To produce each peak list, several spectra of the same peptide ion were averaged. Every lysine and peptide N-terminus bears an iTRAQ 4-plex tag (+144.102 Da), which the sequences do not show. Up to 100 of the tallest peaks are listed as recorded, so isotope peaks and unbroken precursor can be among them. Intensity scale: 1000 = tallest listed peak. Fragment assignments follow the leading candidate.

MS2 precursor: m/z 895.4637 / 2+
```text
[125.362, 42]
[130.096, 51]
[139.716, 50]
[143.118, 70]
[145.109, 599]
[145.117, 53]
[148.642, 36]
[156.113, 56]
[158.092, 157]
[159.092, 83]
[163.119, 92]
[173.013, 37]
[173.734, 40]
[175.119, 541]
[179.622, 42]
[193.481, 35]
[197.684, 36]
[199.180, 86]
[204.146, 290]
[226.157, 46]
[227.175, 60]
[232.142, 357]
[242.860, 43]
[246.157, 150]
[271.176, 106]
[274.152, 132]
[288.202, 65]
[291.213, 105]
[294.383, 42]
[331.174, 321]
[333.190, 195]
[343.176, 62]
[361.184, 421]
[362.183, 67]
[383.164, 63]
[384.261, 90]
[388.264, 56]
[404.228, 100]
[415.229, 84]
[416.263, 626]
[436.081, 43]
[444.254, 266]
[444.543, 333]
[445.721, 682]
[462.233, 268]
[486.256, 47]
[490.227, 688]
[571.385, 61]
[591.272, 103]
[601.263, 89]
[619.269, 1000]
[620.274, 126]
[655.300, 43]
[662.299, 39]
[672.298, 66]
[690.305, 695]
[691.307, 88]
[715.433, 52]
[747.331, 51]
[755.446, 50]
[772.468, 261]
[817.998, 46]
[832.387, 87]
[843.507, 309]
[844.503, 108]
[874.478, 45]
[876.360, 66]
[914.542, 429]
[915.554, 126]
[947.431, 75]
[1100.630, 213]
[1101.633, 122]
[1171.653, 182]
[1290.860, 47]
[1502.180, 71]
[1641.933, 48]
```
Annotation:
175.119  y1
288.202  y2
571.385  y5
772.468  y8
843.507  y9
914.542  y10
1100.630  y11
1171.653  y12
232.142  b1
361.184  b2
490.227  b3
619.269  b4
690.305  b5
947.431  b7
158.092  y1-NH3
271.176  y2-NH3
384.261  y3-NH3
755.446  y8-NH3
343.176  b2-H2O
601.263  b4-H2O
672.298  b5-H2O
204.146  a1
333.190  a2
462.233  a3
591.272  a4
199.180  internal IL-CO
227.175  internal IL
159.092  immonium W
145.109  intact tag
362.183  b2 isotope
620.274  b4 isotope
691.307  b5 isotope
844.503  y9 isotope
915.554  y10 isotope
1101.633  y11 isotope
Sequence: SEEEAWAAGGSGILLR, very high, 99%
Matched intensity: 65%
Protein match: Photosystem II stability/assembly factor HCF136, chloroplastic (HCF136, O82660)
Position in protein: 342-357
Organism: Arabidopsis thaliana
Residues the ladder does not order: G9-S11, G12-L14

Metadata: Derived from Arabidopsis thaliana. Peptide fragmentation: HCD.